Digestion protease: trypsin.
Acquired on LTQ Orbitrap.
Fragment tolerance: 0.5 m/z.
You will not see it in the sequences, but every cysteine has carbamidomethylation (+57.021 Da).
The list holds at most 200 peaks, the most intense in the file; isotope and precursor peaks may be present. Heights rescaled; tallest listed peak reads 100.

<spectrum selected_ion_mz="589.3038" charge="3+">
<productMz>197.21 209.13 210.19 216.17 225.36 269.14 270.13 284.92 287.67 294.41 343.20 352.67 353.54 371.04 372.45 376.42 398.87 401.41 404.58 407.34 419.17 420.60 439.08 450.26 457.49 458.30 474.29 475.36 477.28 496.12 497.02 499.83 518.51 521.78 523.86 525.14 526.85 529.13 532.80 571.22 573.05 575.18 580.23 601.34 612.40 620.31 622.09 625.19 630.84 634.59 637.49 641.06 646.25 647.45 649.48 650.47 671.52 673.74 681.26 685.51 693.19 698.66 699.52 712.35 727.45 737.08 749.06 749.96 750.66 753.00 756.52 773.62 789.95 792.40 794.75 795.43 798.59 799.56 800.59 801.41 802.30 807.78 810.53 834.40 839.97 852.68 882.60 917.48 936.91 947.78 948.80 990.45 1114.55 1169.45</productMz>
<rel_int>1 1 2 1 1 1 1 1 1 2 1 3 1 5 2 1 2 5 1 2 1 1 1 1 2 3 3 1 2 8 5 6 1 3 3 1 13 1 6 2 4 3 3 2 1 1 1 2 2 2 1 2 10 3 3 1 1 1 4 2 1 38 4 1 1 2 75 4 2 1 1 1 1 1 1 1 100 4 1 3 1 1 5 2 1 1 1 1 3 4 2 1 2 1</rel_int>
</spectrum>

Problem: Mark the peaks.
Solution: 801.41 y7 | 698.66 y13^2 | 749.06 y14^2 | 798.59 y15^2 | 371.04 b4 | 649.48 y13-98^2 | 526.85 y15-18^3 | 474.29 b10-18^2 | 802.30 y7 iso1

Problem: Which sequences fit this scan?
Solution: GLVTPEAALLPS(+79.97)PGAHR
Certainty: 99%